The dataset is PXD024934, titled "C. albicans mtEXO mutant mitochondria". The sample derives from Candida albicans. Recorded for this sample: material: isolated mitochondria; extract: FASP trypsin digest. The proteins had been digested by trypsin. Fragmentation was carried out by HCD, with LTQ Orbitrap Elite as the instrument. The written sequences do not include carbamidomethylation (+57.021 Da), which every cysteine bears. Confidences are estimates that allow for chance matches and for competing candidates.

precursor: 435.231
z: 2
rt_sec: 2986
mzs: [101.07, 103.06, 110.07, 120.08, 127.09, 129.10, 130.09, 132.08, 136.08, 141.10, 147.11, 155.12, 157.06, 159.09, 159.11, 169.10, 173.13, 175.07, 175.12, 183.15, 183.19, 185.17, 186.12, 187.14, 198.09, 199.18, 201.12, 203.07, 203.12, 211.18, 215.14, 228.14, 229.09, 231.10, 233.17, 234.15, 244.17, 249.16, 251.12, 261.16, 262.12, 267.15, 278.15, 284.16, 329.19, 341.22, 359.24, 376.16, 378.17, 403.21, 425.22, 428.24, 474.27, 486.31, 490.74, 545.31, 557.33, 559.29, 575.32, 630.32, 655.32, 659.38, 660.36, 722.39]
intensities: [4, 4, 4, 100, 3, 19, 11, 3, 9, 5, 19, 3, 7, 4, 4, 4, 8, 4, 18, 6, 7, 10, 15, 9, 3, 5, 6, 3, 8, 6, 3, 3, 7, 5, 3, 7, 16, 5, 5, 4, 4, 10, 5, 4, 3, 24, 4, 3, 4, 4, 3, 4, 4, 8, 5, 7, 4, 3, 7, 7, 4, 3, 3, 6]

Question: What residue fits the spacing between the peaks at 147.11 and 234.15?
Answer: Here the gap is 87.04, a match for serine (S) with its residue mass of 87.03.

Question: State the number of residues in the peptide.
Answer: Number of residues: 7.

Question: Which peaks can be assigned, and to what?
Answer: [(147.11, "y1 +K"), (234.15, "y2 +S"), (575.32, "y5 +NNL"), (722.39, "y6 +F"), (129.10, "y1-H2O"), (130.09, "y1-NH3"), (267.15, "a2"), (376.16, "internal FNN"), (120.08, "imm F")]

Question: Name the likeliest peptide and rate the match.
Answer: FFNNLSK
How sure: 95%

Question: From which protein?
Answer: dynamin GTPase (MGM1, Q5AFB7), residues 832 to 838.